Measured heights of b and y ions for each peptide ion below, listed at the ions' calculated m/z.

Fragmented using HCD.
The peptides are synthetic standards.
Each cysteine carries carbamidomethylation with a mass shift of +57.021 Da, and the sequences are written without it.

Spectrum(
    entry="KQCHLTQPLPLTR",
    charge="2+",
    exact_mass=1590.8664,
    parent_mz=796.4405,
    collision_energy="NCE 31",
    ions=[(175.119, 29, "y1"), (257.161, 7, "b2"), (417.191, 11, "b3"), (486.303, 43, "y4"), (554.250, 23, "b4"), (588.348, 11, "y10^2"), (667.334, 34, "b5"), (668.364, 46, "y11^2"), (696.440, 99, "y6"), (768.382, 22, "b6"), (824.499, 28, "y7"), (896.441, 35, "b7"), (925.547, 100, "y8"), (1038.631, 59, "y9"), (1106.578, 26, "b9"), (1175.690, 47, "y10"), (1335.720, 43, "y11")]
)

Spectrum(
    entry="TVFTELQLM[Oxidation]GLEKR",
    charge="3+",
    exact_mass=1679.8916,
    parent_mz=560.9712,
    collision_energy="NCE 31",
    ions=[(175.119, 5, "y1"), (201.123, 31, "b2"), (303.214, 9, "y2"), (348.192, 2, "b3"), (375.202, 1, "y6^2"), (431.744, 2, "y7^2"), (432.257, 4, "y3"), (495.774, 4, "y8^2"), (545.341, 1, "y4"), (552.316, 13, "y9^2"), (602.362, 11, "y5"), (616.837, 17, "y10^2"), (667.361, 30, "y11^2"), (740.895, 100, "y12^2"), (749.397, 11, "y6"), (790.429, 2, "y13^2"), (862.482, 12, "y7"), (990.540, 10, "y8"), (1103.624, 4, "y9"), (1232.667, 3, "y10")]
)

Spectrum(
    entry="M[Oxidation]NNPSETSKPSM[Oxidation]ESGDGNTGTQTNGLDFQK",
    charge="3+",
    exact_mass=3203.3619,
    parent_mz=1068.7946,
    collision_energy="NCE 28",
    ions=[(147.113, 7, "y1"), (262.086, 100, "b2"), (275.171, 7, "y2"), (376.129, 97, "b3"), (422.240, 45, "y3"), (537.267, 41, "y4"), (650.351, 3, "y5"), (689.256, 7, "b6"), (707.372, 34, "y6"), (790.304, 3, "b7"), (821.415, 24, "y7"), (922.463, 38, "y8"), (1005.431, 14, "b9"), (1100.477, 21, "y21^2"), (1151.569, 17, "y10"), (1164.524, 7, "y22^2"), (1208.040, 7, "y23^2"), (1208.591, 48, "y11"), (1258.564, 21, "y24^2"), (1309.638, 21, "y12"), (1366.601, 7, "y26^2"), (1423.681, 7, "y13"), (1472.149, 7, "y28^2"), (1480.703, 21, "y14")]
)

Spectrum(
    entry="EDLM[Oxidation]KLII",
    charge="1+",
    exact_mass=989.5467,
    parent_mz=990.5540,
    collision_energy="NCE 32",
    ions=[(245.077, 11, "b2"), (358.161, 52, "b3"), (486.365, 17, "y4"), (505.196, 38, "b4"), (633.291, 26, "b5"), (746.375, 100, "b6"), (859.459, 46, "b7")]
)

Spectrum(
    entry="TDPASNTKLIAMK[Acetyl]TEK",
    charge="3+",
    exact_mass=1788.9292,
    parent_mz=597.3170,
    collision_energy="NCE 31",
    ions=[(147.113, 15, "y1"), (217.082, 39, "b2"), (276.155, 3, "y2"), (377.203, 9, "y3"), (547.309, 13, "y4"), (678.349, 19, "y5"), (703.390, 25, "y12^2"), (738.908, 29, "y13^2"), (749.386, 51, "y6"), (787.435, 100, "y14^2"), (862.470, 40, "y7"), (975.554, 27, "y8"), (1103.649, 9, "y9")]
)

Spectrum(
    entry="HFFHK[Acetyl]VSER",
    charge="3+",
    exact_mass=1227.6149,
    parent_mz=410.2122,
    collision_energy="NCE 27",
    ions=[(175.119, 40, "y1"), (285.135, 44, "b2"), (304.162, 6, "y2"), (330.687, 16, "y5^2"), (370.187, 46, "b5^2"), (391.194, 88, "y3"), (399.217, 37, "y6^2"), (419.722, 9, "b6^2"), (432.203, 22, "b3"), (463.238, 5, "b7^2"), (472.751, 23, "y7^2"), (490.262, 100, "y4"), (546.285, 27, "y8^2"), (569.262, 18, "b4"), (660.367, 49, "y5"), (739.367, 3, "b5"), (797.426, 6, "y6")]
)

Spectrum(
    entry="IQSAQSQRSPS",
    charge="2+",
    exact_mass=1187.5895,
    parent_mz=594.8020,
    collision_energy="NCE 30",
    ions=[(203.103, 23, "y2"), (242.150, 47, "b2"), (329.182, 10, "b3"), (400.219, 3, "b4"), (446.236, 9, "y4"), (493.754, 5, "b9^2"), (538.260, 19, "y10^2"), (574.294, 6, "y5"), (661.326, 28, "y6"), (789.385, 31, "y7"), (860.422, 19, "y8"), (899.469, 3, "b8"), (947.454, 100, "y9"), (986.501, 9, "b9"), (1075.513, 4, "y10")]
)